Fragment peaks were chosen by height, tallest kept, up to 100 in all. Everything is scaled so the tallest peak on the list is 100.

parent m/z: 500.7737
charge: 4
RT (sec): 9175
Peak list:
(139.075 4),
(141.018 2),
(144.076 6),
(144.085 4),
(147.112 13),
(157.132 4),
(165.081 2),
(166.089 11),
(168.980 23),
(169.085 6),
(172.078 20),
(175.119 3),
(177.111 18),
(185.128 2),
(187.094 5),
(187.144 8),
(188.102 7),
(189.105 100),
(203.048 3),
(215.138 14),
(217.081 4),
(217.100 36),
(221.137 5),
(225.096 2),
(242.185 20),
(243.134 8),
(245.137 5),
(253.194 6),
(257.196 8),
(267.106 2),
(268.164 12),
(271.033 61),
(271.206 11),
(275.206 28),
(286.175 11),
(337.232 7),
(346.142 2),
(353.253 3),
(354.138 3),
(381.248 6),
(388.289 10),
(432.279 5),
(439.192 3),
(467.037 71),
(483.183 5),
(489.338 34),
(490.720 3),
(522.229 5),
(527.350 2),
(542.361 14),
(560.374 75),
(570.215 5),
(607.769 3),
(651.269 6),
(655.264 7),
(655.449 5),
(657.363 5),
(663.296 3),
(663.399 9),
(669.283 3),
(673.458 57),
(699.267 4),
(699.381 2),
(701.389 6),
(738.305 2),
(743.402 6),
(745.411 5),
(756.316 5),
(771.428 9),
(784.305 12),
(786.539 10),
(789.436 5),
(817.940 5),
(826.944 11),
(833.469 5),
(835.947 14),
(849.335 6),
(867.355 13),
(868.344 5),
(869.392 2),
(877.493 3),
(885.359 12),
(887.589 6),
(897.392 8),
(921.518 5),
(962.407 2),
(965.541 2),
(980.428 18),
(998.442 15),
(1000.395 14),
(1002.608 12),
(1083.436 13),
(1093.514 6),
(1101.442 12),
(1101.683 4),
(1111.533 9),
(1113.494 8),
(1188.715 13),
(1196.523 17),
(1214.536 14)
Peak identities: y1 147.112 | y2 275.206 | y3 388.289 | y4 489.338 | y5 560.374 | y6 673.458 | y6^2 337.232 | y7 786.539 | y8 887.589 | y9 1002.608 | y10 1101.683 | y11 1188.715 | y14^2 771.428 | y15^2 835.947 | b2 217.100 | b11 1214.536 | b11^2 607.769 | y2-H2O 257.196 | y5-H2O 542.361 | y6-H2O 655.449 | y15-H2O^2 826.944 | b11-H2O 1196.523 | a2 189.105 | int. LA-CO 157.132 | int. LA 185.128 | int. TL-CO 187.144 | int. TL 215.138 | int. ES 217.081 | int. HS 225.096 | int. LK 242.185 | int. IE 243.134 | int. EH 267.106 | int. LAT-H2O 268.164 | int. LAT 286.175 | int. CIE 346.142 | int. SEH 354.138 | int. HSVD 439.192 | int. ESEH 483.183
Rank 1: ICIESEHSVDTLLATLKK - 99%
PTMs: none; Chemical formula: C87H150N22O29S; Monoisotopic mass: 1999.0660 Da; Matched intensity: 52%; Bond coverage: 14 of 17; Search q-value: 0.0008; Measured neutral mass: 1999.066 Da; Stretches of unproven order: I1-C2, S5-H7

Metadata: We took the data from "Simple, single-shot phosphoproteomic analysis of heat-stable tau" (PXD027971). Species in the dataset: Macaca mulatta and Rattus norvegicus. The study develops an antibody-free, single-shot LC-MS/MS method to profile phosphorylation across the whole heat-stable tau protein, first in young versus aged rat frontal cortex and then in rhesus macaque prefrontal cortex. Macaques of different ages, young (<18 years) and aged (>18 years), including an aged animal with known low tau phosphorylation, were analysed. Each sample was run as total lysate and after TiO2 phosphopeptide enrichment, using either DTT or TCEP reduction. Conditions of this sample: material: dorsolateral prefrontal cortex; time: 25.3 years of age; age group: aged; extract: heat-stable fraction, total lysate (unenriched). The digesting enzyme was trypsin. Mass spectrometer used: Q Exactive.